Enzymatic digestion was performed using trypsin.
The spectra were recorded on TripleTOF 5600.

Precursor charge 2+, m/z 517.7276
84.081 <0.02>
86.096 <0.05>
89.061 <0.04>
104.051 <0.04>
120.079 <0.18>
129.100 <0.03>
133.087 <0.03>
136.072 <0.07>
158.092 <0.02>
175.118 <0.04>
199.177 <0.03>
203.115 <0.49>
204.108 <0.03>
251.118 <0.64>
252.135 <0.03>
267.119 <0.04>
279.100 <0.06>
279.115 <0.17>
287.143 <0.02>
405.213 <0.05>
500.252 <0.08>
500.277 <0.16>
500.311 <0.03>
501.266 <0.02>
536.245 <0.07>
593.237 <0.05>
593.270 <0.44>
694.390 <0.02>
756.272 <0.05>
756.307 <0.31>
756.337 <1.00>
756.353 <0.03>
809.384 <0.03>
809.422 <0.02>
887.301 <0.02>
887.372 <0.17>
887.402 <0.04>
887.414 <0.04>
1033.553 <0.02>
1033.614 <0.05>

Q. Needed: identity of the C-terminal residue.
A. Arginine [R].

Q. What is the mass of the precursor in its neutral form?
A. With 1.00728 as the proton mass, (m/z − 1.00728) × 2 = 1033.441 Da.

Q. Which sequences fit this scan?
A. FMYGMTER
Confidence: 0.99
Also possible: none found

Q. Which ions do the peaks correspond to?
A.
- 104.051: M immonium
- 120.079: F immonium
- 158.092: y1-NH3
- 175.118: y1
- 251.118: a2
- 279.115: b2
- 287.143: y2-NH3
- 405.213: y3
- 536.245: y4
- 593.270: y5
- 756.337: y6
- 887.372: y7

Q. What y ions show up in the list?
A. y1, y3, y4, y5, y6 and y7.